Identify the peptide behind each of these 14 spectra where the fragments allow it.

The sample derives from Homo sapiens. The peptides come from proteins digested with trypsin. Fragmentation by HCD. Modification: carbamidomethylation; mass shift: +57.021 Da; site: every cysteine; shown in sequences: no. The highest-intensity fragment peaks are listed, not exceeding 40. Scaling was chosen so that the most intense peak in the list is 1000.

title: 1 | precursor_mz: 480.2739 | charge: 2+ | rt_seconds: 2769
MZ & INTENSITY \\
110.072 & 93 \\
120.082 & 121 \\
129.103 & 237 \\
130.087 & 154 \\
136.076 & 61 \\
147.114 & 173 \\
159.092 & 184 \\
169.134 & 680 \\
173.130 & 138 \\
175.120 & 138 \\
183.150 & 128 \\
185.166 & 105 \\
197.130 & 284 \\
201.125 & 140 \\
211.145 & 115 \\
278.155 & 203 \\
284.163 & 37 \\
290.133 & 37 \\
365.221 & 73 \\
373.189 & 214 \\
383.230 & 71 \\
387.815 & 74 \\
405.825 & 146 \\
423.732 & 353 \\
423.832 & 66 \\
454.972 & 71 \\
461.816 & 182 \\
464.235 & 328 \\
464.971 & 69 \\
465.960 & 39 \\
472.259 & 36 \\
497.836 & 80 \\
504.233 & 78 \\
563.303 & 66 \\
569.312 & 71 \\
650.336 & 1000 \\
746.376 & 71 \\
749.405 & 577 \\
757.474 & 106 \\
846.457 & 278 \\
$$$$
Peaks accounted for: 147.11 y1, 278.16 y2, 464.24 y3, 563.30 y4, 650.34 y5, 749.41 y6, 846.46 y7, 423.73 y7^2+, 211.15 b2, 129.10 y1-H2O, 130.09 y1-NH3, 183.15 a2, 169.13 int. PV-CO, 197.13 int. PV, 284.16 int. PVS, 373.19 int. SVW, 383.23 int. PVSV, 472.26 int. VSVW, 504.23 int. SVWM, 569.31 int. PVSVW, 159.09 Imm-W
Peptide call: IPVSVWMK
Match confidence: secure
Protein match: PAS domain-containing serine/threonine-protein kinase (PASK, Q96RG2)

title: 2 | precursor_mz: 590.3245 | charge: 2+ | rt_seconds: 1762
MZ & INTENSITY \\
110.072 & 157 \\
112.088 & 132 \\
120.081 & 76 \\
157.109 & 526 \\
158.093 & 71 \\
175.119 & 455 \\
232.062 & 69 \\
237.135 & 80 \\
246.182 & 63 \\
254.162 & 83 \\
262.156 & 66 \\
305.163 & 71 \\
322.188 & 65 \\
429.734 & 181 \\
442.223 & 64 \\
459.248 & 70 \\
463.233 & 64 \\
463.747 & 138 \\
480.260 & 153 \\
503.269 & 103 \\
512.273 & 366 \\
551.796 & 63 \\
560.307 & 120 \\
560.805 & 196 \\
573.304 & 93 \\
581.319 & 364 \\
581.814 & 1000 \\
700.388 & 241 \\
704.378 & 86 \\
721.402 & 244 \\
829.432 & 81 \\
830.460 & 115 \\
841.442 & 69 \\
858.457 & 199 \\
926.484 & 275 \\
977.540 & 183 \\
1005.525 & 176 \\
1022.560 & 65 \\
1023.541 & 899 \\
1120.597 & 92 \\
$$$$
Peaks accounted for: 175.12 y1, 322.19 y2, 459.25 y3, 700.39 y5, 829.43 y6, 926.48 y7, 463.75 y7^2+, 1023.54 y8, 512.27 y8^2+, 254.16 b2, 480.26 b4, 721.40 b6, 858.46 b7, 429.73 b7^2+, 1005.53 b8, 503.27 b8^2+, 157.11 y1-H2O, 158.09 y1-NH3, 305.16 y2-NH3, 442.22 y3-NH3, 237.14 b2-NH3, 463.23 b4-NH3, 704.38 b6-NH3, 841.44 b7-NH3, 830.46 a7, 977.54 a8, 581.32 p-H2O^2+, 581.81 p-NH3^2+, 110.07 Imm-H, 112.09 Imm-R-NH3, 120.08 Imm-F
Peptide call: RPPEIQHFR
Match confidence: secure
Protein match: Histone-lysine N-methyltransferase EHMT2 (EHMT2, Q96KQ7)

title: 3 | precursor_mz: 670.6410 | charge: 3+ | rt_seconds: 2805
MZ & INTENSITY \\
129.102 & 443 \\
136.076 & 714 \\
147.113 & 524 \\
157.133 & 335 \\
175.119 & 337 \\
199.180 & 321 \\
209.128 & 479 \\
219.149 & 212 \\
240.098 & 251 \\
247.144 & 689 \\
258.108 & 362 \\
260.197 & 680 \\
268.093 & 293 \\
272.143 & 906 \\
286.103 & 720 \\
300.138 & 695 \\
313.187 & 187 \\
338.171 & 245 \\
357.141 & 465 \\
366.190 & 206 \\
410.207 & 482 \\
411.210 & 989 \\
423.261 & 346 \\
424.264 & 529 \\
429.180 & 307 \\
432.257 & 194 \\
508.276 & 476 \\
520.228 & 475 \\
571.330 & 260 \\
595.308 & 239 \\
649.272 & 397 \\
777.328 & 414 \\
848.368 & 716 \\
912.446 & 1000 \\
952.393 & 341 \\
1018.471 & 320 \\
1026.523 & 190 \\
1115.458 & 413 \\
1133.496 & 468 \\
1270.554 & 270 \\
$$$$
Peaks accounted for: 175.12 y1, 520.23 y4, 649.27 y5, 777.33 y6, 848.37 y7, 1018.47 y9, 1133.50 y10, 1270.55 y11, 286.10 b2, 357.14 b3, 268.09 b2-H2O, 258.11 a2, 313.19 int. AIQ
Peptide call: (+42.01)-NEAIQAAHDAVAQEGQCR
Match confidence: secure
Protein match: Ubiquitin carboxyl-terminal hydrolase isozyme L1 (UCHL1, P09936)

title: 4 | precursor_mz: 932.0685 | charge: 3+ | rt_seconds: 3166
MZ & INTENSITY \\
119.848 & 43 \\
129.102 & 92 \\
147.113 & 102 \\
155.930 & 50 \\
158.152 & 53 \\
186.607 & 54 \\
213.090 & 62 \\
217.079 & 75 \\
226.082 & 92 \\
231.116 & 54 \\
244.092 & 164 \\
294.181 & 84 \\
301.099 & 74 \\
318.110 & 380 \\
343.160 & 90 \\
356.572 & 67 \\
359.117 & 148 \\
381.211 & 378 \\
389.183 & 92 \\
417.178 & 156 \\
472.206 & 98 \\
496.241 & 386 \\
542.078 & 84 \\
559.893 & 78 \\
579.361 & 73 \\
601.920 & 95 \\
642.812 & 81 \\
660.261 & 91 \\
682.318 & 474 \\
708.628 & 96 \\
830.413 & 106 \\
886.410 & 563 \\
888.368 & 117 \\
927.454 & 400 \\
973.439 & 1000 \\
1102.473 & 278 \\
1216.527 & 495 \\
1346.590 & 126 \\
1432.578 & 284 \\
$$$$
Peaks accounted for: 147.11 y1, 294.18 y2, 381.21 y3, 496.24 y4, 682.32 y5, 886.41 y7, 973.44 y8, 1102.47 y9, 1216.53 y10, 1432.58 y12, 318.11 b3, 417.18 b4, 660.26 b6, 888.37 b8, 129.10 y1-H2O, 389.18 a4, 217.08 int. SE, 226.08 int. NE-H2O, 231.12 int. MV, 244.09 int. NE, 343.16 int. VNE, 359.12 int. NED
Peptide call: ADMVNEDLLSDGTSENESGFWDSFK at M+1
Match confidence: probable
Protein match: UDP-glucose:glycoprotein glucosyltransferase 1 (UGGT1, Q9NYU2)

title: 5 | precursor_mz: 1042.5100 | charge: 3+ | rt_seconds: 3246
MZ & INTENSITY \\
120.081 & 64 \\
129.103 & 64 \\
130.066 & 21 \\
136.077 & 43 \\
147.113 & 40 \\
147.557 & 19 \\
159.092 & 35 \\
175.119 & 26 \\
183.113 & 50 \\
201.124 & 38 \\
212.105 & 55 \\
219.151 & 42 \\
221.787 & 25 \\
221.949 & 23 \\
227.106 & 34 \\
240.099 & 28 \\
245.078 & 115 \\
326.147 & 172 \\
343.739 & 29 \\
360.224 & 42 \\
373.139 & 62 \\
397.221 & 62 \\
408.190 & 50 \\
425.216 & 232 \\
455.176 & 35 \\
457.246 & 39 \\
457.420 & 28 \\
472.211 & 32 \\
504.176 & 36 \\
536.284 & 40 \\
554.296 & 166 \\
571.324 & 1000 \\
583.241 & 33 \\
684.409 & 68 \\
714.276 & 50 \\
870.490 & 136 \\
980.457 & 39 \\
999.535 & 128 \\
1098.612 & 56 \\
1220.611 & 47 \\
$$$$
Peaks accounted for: 147.11 y1, 360.22 y3, 571.32 y5, 684.41 y6, 870.49 y7, 999.54 y8, 1098.61 y9, 129.10 y1-H2O, 457.25 y4-NH3, 554.30 y5-NH3, 455.18 b4-H2O, 583.24 b5-H2O, 714.28 b6-H2O, 201.12 a2, 212.11 int. PN, 245.08 int. DE, 326.15 int. PNN, 373.14 int. DEQ, 425.22 int. PNNV, 472.21 int. VDEQ, 120.08 Imm-F, 136.08 Imm-Y, 159.09 Imm-W
Peptide call: EVDEQMLNVQNKNSSYFVEWIPNNVK at M+1
Match confidence: favoured

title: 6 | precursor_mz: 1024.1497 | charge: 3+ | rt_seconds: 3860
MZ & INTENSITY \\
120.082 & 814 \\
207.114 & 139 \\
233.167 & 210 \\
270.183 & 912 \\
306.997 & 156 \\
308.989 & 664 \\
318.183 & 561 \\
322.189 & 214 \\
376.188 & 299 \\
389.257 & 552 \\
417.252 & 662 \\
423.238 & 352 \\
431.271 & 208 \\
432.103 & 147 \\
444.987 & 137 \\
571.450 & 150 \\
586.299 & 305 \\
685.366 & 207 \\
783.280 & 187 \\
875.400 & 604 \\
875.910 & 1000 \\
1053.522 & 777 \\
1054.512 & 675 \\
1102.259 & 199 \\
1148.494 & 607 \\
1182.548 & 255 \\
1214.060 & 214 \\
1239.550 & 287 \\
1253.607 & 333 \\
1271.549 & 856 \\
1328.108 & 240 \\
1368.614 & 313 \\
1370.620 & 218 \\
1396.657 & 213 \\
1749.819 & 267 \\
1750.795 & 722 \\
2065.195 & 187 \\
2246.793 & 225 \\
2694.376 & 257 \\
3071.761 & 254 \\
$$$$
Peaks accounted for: 322.19 y2, 423.24 y3, 586.30 y4, 685.37 y5, 1053.52 y9, 1182.55 y10, 1253.61 y11, 1368.61 y12, 1749.82 y15, 875.40 y15^2+, 270.18 b3, 417.25 b4, 389.26 a4, 318.18 int. GIF, 376.19 int. FLD, 431.27 int. GIFL, 120.08 Imm-F
Peptide call: VGIFLDM(+15.99)GMQNVSFFDAESGSHVYTFR
Match confidence: uncertain
Next best: VGIFLDMGM(+15.99)QNVSFFDAESGSHVYTFR [uncertain]

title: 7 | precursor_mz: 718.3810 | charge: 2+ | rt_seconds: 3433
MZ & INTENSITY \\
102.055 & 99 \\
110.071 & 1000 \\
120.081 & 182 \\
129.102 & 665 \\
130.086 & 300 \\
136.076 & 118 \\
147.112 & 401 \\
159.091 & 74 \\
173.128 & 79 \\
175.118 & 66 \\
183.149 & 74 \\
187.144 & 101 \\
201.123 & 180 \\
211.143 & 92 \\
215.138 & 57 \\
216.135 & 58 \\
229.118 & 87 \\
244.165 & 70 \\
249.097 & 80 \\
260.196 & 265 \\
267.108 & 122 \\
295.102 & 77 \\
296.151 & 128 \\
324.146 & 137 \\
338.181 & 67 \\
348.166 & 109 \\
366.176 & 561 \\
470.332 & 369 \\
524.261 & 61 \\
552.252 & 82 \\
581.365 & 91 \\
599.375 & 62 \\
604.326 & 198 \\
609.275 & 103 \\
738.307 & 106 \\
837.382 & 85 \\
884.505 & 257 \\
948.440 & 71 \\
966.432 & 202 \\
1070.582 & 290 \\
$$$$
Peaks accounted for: 147.11 y1, 260.20 y2, 470.33 y4, 599.38 y5, 884.51 y8, 1070.58 y9, 604.33 y10^2+, 229.12 b2, 366.18 b3, 552.25 b4, 609.28 b5, 837.38 b7, 966.43 b8, 129.10 y1-H2O, 130.09 y1-NH3, 581.37 y5-H2O, 348.17 b3-H2O, 201.12 a2, 338.18 a3, 524.26 a4, 183.15 int. PL-CO, 211.14 int. PL, 249.10 int. EH-H2O, 267.11 int. EH, 296.15 int. HW-CO, 324.15 int. HW, 102.06 Imm-E, 110.07 Imm-H, 159.09 Imm-W
Peptide call: VEHWGLDEPLLK
Match confidence: favoured
Next best: VEHWGLDQ(+0.98)PLLK [outside chance]

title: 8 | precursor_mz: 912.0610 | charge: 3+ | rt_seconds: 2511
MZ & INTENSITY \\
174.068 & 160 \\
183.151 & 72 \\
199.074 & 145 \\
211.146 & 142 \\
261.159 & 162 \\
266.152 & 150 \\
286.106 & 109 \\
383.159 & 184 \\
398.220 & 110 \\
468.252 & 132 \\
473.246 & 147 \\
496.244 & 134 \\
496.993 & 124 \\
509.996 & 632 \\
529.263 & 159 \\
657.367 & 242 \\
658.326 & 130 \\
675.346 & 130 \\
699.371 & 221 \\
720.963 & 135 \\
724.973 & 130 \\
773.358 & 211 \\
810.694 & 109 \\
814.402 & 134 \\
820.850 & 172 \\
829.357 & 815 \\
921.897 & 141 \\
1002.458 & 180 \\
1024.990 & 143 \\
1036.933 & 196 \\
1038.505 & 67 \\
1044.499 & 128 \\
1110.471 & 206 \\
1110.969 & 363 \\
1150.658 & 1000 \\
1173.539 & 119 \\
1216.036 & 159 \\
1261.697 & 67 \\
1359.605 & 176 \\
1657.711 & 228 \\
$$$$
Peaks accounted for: 261.16 y2, 398.22 y3, 529.26 y4, 699.37 y6, 814.40 y7, 1044.50 y9, 1173.54 y10, 1359.61 y12, 1110.97 y19^2+, 1216.04 y21^2+, 199.07 b2-H2O, 286.11 b3-H2O, 383.16 b4-H2O, 496.24 b5-H2O, 473.25 int. PLFD
Peptide call: ESSPLFDDGQPW(+15.99)GEETEDGIMHNK
Match confidence: favoured
Next best: ESSPLFDDGQP(+15.99)WGEETEDGIMHNK [outside chance]
Protein match: Kinetochore protein NDC80 homolog (NDC80, O14777)

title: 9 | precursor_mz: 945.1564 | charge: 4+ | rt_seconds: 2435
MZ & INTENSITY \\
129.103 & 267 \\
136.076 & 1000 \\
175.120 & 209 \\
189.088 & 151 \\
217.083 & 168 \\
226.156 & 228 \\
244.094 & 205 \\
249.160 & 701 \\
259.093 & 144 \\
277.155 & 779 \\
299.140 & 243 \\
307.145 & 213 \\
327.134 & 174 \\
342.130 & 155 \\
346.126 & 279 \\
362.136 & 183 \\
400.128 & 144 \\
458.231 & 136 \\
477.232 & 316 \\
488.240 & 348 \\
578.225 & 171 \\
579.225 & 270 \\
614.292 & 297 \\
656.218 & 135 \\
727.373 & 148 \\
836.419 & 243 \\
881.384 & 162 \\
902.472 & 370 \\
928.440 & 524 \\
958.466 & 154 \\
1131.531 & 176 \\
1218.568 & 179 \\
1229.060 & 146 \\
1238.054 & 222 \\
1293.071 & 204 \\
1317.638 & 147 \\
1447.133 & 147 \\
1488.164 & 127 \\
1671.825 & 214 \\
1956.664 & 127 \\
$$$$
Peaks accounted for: 477.23 y4, 614.29 y5, 727.37 y6, 1131.53 y10, 1218.57 y11, 1317.64 y12, 1671.83 y15, 836.42 y15^2+, 1238.05 y22^2+, 277.16 b2, 129.10 y1-H2O, 299.14 y5-NH3^2+, 1293.07 y23-H2O^2+, 249.16 a2, 189.09 int. TS, 217.08 int. SE, 226.16 int. PK, 244.09 int. DQ, 259.09 int. EE, 327.13 int. YY, 346.13 int. SEE, 136.08 Imm-Y
Peptide call: IYYSEETSSDQGN(+0.98)EDEEEPKEVSSSTELHSNEK
Match confidence: uncertain
Next best: IYYSEETSSDQGNEDEEEPKEVSSSTELHSNEK at M+1 [outside chance]; IYYSEETSSDQ(+0.98)GNEDEEEPKEVSSSTELHSNEK [outside chance]
Protein match: 1-phosphatidylinositol 4,5-bisphosphate phosphodiesterase gamma-1 (PLCG1, P19174)

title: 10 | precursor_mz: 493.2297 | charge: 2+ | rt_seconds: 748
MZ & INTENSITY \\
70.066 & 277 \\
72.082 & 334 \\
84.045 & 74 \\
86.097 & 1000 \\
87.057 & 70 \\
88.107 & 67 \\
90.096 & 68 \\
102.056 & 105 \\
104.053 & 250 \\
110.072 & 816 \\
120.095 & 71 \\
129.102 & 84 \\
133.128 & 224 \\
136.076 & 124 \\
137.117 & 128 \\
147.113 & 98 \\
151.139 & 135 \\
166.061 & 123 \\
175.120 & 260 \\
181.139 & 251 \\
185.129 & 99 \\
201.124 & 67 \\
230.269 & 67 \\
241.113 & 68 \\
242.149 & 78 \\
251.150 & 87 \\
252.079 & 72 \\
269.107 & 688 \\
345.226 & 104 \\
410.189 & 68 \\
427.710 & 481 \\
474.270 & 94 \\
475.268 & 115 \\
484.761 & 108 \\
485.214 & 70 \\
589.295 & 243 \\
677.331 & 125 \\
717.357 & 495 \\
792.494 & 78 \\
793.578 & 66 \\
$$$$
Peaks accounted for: 175.12 y1, 345.23 y3, 474.27 y4, 589.30 y5, 717.36 y6, 427.71 y7^2+, 269.11 b2, 241.11 a2, 84.05 Imm-E-H2O, 86.10 Imm-L/I, 102.06 Imm-E, 104.05 Imm-M, 110.07 Imm-H
Peptide call: MHQDEGLR
Match confidence: secure
Protein match: Angiomotin (AMOT, Q4VCS5)

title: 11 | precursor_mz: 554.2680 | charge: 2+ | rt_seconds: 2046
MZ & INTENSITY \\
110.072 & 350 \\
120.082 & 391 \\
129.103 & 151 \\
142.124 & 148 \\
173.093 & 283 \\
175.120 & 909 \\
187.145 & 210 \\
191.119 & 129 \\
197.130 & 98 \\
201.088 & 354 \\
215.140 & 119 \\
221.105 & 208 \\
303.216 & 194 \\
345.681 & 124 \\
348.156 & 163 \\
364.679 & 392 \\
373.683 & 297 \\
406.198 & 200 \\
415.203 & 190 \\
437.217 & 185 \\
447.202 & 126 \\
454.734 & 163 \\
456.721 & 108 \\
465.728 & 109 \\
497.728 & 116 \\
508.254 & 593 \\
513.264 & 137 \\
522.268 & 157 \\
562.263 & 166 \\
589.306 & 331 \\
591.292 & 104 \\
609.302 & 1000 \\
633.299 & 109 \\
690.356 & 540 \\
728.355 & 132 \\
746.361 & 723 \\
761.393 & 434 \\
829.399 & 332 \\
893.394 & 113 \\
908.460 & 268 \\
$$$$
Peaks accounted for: 175.12 y1, 437.22 y3, 508.25 y4, 609.30 y5, 746.36 y6, 373.68 y6^2+, 893.39 y7, 447.20 y7^2+, 497.73 y8^2+, 215.14 b2, 591.29 y5-H2O, 728.36 y6-H2O, 364.68 y6-H2O^2+, 829.40 y7-CH4SO, 415.20 y7-CH4SO^2+, 465.73 y8-CH4SO^2+, 197.13 b2-H2O, 187.15 a2, 522.27 p-CH4SO^2+, 173.09 int. TA, 110.07 Imm-H, 120.08 Imm-F
Peptide call: LTM(+15.99)HTAFDR
Match confidence: secure
Protein match: WD repeat and FYVE domain-containing protein 3 (WDFY3, Q8IZQ1)

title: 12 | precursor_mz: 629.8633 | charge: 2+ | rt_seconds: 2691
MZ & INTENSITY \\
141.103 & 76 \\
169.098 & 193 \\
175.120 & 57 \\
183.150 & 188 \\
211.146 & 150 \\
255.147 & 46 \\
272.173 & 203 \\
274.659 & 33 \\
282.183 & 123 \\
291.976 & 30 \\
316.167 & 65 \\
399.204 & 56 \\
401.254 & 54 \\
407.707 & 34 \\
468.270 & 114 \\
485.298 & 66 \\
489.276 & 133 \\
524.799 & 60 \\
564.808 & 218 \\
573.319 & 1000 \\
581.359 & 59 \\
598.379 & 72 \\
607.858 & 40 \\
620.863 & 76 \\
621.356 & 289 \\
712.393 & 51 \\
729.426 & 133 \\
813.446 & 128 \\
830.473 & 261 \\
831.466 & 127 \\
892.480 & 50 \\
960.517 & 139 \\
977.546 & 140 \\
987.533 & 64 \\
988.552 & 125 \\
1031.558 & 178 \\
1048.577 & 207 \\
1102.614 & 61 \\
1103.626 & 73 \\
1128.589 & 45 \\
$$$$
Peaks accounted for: 175.12 y1, 272.17 y2, 485.30 y4, 598.38 y5, 729.43 y6, 830.47 y7, 977.55 y8, 489.28 y8^2+, 1048.58 y9, 524.80 y9^2+, 573.32 y10^2+, 211.15 b2, 282.18 b3, 255.15 y2-NH3, 468.27 y4-NH3, 581.36 y5-NH3, 712.39 y6-NH3, 960.52 y8-NH3, 1031.56 y9-NH3, 1128.59 y10-NH3, 564.81 y10-NH3^2+, 813.45 b8-H2O, 183.15 a2, 620.86 p-H2O^2+, 621.36 p-NH3^2+, 141.10 int. PA-CO, 169.10 int. PA, 316.17 int. PAF
Peptide call: LPAFTMLGRPR
Match confidence: secure
Protein match: Protein CIMAP1D (CIMAP1D, Q3SX64)

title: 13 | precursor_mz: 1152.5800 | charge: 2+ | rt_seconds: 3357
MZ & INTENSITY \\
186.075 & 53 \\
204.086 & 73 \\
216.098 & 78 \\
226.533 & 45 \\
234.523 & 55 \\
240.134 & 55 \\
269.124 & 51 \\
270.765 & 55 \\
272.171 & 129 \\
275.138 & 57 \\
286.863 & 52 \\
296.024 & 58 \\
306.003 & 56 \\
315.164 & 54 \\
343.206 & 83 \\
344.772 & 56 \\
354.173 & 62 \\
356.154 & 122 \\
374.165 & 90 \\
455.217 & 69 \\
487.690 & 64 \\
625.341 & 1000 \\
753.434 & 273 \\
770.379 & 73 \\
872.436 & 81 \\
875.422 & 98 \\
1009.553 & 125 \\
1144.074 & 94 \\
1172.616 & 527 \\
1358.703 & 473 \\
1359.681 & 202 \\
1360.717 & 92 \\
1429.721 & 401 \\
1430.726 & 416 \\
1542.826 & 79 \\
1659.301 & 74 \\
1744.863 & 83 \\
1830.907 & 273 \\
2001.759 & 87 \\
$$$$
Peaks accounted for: 272.17 y2, 343.21 y3, 625.34 y6, 753.43 y7, 1009.55 y9, 1172.62 y10, 1358.70 y11, 1429.72 y12, 1542.83 y13, 872.44 y15^2+, 1830.91 y16, 374.17 b4, 269.12 b3-H2O, 356.15 b4-H2O, 455.22 b5-H2O, 216.10 int. SQ, 315.16 int. QSV, 1430.73 y12 isotope
Peptide call: ASQSVSSNLAWYQQKPGQAPR at M+1
Match confidence: probable

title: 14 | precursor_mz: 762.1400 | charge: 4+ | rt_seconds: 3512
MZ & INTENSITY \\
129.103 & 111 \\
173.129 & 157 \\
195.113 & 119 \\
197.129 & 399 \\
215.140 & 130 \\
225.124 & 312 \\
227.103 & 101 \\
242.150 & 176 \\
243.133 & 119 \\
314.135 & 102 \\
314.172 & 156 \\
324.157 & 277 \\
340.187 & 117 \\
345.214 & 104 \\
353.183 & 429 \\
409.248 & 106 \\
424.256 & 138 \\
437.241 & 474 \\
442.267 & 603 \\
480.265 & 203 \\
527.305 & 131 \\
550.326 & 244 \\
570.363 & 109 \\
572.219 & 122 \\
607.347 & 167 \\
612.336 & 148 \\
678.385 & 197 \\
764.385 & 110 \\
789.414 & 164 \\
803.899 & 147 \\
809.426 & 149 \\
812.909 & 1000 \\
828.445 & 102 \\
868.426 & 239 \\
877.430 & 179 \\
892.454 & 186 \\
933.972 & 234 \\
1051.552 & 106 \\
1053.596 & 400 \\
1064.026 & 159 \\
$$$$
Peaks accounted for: 345.21 y3, 442.27 y4, 570.36 y5, 828.45 y7, 1053.60 y9, 527.31 y9^2+, 764.39 y13^2+, 812.91 y14^2+, 877.43 y15^2+, 933.97 y16^2+, 892.45 y24^3+, 243.13 b2, 129.10 y1-H2O, 424.26 y4-H2O, 803.90 y14-H2O^2+, 868.43 y15-H2O^2+, 225.12 b2-H2O, 353.18 b3-H2O, 789.41 b7-H2O, 215.14 a2, 195.11 int. PP, 227.10 int. PE, 242.15 int. LQ, 314.14 int. PTD, 324.16 int. PPE, 340.19 int. PEL, 437.24 int. PPEL, 550.33 int. PPELI, 572.22 int. PTDEE, 607.35 int. PPELIG, 612.34 int. PKEEK
Peptide call: (+42.01)-SLQPPELIGAMLEPTDEEPKEEKPPTK
Match confidence: probable
Protein match: X antigen family member 2 (XAGE2, Q96GT9)